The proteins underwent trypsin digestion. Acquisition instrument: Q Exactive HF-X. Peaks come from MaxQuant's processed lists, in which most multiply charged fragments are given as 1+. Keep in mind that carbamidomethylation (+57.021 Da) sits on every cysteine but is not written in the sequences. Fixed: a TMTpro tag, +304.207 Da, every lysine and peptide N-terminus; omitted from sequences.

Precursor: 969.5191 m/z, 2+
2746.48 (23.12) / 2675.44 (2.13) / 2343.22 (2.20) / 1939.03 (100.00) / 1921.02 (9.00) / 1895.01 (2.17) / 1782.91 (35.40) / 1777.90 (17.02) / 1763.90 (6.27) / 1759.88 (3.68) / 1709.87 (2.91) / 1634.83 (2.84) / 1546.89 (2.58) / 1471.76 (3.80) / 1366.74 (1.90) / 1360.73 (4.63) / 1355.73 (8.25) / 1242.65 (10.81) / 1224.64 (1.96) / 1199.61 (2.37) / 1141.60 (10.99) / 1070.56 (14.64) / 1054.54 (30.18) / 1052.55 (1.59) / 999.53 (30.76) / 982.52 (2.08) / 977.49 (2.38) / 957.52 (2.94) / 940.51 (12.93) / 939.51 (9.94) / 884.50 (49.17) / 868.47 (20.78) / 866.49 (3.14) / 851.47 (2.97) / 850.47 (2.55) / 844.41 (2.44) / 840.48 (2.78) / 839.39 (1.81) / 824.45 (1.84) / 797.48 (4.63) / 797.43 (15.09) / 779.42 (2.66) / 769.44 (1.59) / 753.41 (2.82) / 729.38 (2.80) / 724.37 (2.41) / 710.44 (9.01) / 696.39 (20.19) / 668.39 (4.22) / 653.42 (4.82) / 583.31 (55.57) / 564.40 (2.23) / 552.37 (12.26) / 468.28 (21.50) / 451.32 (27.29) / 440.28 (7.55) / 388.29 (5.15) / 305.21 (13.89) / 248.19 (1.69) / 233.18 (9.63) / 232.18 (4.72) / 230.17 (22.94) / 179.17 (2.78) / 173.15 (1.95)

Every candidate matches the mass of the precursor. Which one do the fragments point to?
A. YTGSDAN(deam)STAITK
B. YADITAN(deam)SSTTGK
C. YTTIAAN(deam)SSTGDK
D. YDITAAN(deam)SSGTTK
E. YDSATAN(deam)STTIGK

Answer: D
The matched b and y ions number 3 for A, 10 for B, 2 for C, 18 for D and 4 for E.

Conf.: 99%
Peak labels: [(451.32, "y1"), (552.37, "y2"), (653.42, "y3"), (710.44, "y4"), (797.48, "y5"), (884.50, "y6"), (999.53, "y7"), (1070.56, "y8"), (1141.60, "y9"), (1242.65, "y10"), (1355.73, "y11"), (468.28, "b1"), (583.31, "b2"), (696.39, "b3"), (797.43, "b4"), (868.47, "b5"), (939.51, "b6"), (1054.54, "b7"), (866.49, "y6-H2O"), (1052.55, "y8-H2O"), (1224.64, "y10-H2O"), (779.42, "b4-H2O"), (850.47, "b5-H2O"), (440.28, "a1"), (668.39, "a3"), (769.44, "a4"), (840.48, "a5"), (305.21, "intact tag")]